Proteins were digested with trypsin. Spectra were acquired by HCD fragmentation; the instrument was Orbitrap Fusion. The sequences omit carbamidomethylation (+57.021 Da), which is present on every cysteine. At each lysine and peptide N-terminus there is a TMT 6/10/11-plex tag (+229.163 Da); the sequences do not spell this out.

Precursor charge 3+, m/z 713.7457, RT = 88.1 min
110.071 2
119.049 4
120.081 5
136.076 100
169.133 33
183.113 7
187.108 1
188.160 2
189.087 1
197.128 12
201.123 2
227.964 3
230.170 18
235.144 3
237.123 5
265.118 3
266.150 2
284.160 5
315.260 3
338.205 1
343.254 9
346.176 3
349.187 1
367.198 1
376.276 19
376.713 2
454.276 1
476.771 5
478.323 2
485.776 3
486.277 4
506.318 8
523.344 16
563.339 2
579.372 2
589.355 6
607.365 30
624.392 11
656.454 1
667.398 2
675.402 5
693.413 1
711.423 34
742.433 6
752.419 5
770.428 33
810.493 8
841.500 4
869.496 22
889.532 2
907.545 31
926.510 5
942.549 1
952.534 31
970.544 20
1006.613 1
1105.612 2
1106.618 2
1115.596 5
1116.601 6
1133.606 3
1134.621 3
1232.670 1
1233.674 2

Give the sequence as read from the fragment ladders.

The uncharged mass of the precursor at m/z 713.7457 (3+) is 2138.215 Da.

Series: y; read from: C-terminus; start: water plus a proton (19.018):
y1 376.276: +357.258 = K(+229.16)
y2 523.344: +147.068 = F
y3 624.392: +101.048 = T
y4 711.423: +87.031 = S
y5 810.493: +99.070 = V
y6 907.545: +97.052 = P
y7 1006.613: +99.068 = V
Subtract the last y ion from the whole peptide (MH+): 1132.61 = an open gap

b ions read from the N-terminal end; the starting point is a proton (1.007):
b1 343.254: +342.247 = L/I with the terminal +229.16
b2 506.318: +163.064 = Y
b3 607.365: +101.047 = T
b4 770.428: +163.063 = Y
b5 869.496: +99.068 = V
b6 970.544: +101.048 = T
b7 1133.606: +163.062 = Y
b8 1232.670: +99.064 = V

Answer: the peptide is LYTYVTYVPVSTFK, with calculated mass 2138.207 Da. The masses do not tell L from I, so that choice is not read from the ladders.

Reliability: high, 99%
Peak assignments: 376.276 is y1; 523.344 is y2; 624.392 is y3; 711.423 is y4; 810.493 is y5; 907.545 is y6; 454.276 is y6^2; 1006.613 is y7; 343.254 is b1; 506.318 is b2; 607.365 is b3; 770.428 is b4; 869.496 is b5; 970.544 is b6; 1133.606 is b7; 1232.670 is b8; 693.413 is y4-18; 889.532 is y6-18; 589.355 is b3-18; 752.419 is b4-18; 952.534 is b6-18; 1115.596 is b7-18; 315.260 is a1; 478.323 is a2; 579.372 is a3; 742.433 is a4; 841.500 is a5; 942.549 is a6; 1105.612 is a7; 169.133 is int. VP-28; 183.113 is int. VT-18; 187.108 is int. VS; 189.087 is int. ST; 197.128 is int. VP; 201.123 is int. VT; 237.123 is int. YT-28; 265.118 is int. YT; 266.150 is int. PVS-18; 284.160 is int. PVS; 120.081 is immonium F; 136.076 is immonium Y; 230.170 is whole tag; 1106.618 is a7 isotope; 1116.601 is b7-18 isotope; 1233.674 is b8 isotope